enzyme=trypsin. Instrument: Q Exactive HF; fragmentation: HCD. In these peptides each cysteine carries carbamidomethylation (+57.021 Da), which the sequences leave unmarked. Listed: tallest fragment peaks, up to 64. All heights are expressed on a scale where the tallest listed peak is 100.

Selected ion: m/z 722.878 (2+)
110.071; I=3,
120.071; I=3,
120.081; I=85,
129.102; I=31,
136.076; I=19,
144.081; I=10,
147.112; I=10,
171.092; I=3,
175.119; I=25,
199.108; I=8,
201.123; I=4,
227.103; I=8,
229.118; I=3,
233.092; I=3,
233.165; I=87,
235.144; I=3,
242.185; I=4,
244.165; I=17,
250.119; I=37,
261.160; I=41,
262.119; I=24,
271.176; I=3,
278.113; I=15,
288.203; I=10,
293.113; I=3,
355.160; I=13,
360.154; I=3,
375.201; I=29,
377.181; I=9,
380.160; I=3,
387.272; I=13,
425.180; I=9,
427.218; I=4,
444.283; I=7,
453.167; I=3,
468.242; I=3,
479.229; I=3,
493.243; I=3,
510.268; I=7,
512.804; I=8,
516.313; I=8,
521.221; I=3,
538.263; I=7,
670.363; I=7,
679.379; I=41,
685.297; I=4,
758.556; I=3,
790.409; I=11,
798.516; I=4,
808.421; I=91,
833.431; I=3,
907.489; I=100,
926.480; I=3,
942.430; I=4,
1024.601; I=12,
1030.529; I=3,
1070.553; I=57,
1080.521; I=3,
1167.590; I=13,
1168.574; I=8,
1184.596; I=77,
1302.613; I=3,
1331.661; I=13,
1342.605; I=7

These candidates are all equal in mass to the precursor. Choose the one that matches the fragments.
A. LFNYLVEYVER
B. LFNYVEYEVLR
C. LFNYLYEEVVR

Choice B (LFNYVEYEVLR).

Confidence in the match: 99%
Fragment assignments: 120.081 imm. F, 136.076 imm. Y, 175.119 y1, 201.123 internal-VE-CO, 229.118 internal-VE, 233.165 a2, 250.119 internal-NY-CO, 261.160 b2, 262.119 internal-FN, 271.176 y2-NH3, 278.113 internal-NY, 288.203 y2, 293.113 internal-EY, 375.201 b3, 377.181 internal-NYV, 387.272 y3, 425.180 internal-FNY, 510.268 a4, 516.313 y4, 521.221 internal-VEYE, 538.263 b4, 679.379 y5, 790.409 y6-H2O, 808.421 y6, 907.489 y7, 1070.553 y8, 1184.596 y9, 1331.661 y10